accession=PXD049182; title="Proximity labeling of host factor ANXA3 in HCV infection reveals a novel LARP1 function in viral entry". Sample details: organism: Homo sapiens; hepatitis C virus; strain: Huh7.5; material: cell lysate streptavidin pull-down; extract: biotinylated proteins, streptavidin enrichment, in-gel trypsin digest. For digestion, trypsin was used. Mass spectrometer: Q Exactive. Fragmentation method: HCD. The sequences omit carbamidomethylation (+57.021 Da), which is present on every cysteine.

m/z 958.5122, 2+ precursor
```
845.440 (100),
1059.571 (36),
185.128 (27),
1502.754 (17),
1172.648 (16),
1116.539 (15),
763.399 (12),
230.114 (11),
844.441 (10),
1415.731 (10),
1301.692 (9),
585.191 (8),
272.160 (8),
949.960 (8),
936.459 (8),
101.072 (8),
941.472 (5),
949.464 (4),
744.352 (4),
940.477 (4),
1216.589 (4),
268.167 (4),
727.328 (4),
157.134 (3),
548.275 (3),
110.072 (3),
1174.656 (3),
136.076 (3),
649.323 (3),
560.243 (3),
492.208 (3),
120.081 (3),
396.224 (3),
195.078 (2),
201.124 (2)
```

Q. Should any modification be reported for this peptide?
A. Modified: yes (a heavy SILAC label on R17).

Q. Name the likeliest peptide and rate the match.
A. {"LATQSNEITIPVTFESR(+10.01)": "90%"}

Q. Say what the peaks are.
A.
* 101.072 = Q immonium
* 120.081 = F immonium
* 157.134 = a2
* 185.128 = b2
* 201.124 = int(VT)
* 230.114 = int(TQ)
* 268.167 = b3-H2O
* 272.160 = y2
* 396.224 = b4-H2O
* 548.275 = y4
* 649.323 = y5
* 727.328 = b7-NH3
* 744.352 = b7
* 845.440 = y7
* 940.477 = b9-H2O
* 941.472 = b9-NH3
* 1059.571 = y9
* 1172.648 = y10
* 1301.692 = y11
* 1415.731 = y12
* 1502.754 = y13

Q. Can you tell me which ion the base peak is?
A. m/z 845.440 represents y7, namely the last 7 residues (PVTFESR), charge 1+.

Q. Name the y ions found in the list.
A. y2, y4, y5, y7, y9, y10, y11, y12 and y13.